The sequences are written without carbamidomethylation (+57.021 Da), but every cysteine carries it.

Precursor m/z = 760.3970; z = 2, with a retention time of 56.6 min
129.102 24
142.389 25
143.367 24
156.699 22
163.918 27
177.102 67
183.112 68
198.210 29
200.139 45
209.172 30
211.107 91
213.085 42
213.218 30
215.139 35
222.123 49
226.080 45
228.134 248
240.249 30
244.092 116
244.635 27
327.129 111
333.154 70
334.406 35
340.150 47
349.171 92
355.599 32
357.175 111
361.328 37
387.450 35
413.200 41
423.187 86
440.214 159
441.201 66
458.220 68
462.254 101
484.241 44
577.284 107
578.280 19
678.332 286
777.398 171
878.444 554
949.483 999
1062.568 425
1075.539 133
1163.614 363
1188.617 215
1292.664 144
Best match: LNETIATVTDLSDK
Probability: 0.99
Alternative assignments: none
Chemical formula: C64H110N16O26 | Theoretical neutral mass: 1518.7777 Da | Precursor error: +1.1 ppm | Cleavages seen: 10 of 13 | Measured neutral mass: 1518.779 Da | Order not fixed by the main ion series: L1-N2, S12-K14
Annotation:
mz,ion
129.102,y1-H2O
200.139,a2
211.107,b2-NH3
215.139,internal TI
226.080,internal NE-H2O
228.134,b2
244.092,internal NE
340.150,b3-NH3
349.171,y3
357.175,b3
440.214,b4-H2O
441.201,b4-NH3
458.220,b4
462.254,y4
577.284,y5
678.332,y6
777.398,y7
878.444,y8
949.483,y9
1062.568,y10
1163.614,y11
1292.664,y12

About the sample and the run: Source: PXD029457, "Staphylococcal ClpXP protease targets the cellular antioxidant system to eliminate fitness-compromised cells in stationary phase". Origin (species): Staphylococcus aureus. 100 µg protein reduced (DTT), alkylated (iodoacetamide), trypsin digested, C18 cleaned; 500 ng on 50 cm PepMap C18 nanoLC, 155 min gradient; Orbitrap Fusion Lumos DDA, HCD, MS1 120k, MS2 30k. The protease used was trypsin. Mass spectrometer used: Orbitrap Fusion Lumos.